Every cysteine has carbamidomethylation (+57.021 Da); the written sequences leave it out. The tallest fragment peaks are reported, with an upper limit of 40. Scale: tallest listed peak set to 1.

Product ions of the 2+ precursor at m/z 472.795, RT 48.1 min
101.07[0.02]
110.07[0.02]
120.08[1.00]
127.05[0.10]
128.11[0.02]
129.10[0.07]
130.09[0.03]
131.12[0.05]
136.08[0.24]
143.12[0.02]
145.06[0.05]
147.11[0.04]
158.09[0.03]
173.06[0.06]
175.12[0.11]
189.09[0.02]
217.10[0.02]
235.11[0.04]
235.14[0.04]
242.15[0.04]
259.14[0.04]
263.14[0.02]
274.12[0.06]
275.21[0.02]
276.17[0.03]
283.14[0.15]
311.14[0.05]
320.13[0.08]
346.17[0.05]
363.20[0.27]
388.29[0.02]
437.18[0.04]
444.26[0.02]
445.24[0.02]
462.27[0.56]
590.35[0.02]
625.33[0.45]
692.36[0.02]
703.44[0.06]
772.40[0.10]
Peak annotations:
y1	147.11
y2	275.21
y3	388.29
y5	590.35
y6	703.44
b2	242.15
y1-H2O	129.10
y1-NH3	130.09
Q immonium	101.07
Peptide call: LQLSDLKK
Confidence in the match: 0.90
Modifications: none
Molecular formula: C42H77N11O13
Explained intensity: 8%
Protein's organism: Bombyx mori

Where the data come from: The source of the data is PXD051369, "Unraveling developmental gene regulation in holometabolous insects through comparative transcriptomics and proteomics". Sample species: Bombyx mori. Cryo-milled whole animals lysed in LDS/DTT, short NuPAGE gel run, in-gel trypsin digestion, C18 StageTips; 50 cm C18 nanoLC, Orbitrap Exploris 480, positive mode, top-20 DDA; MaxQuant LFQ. Experimental condition: material: whole animal; time: pupa, day 3 post-pupation; stage: pupa. enzyme=trypsin. The spectra come from Orbitrap Exploris 480, and fragmentation was by HCD.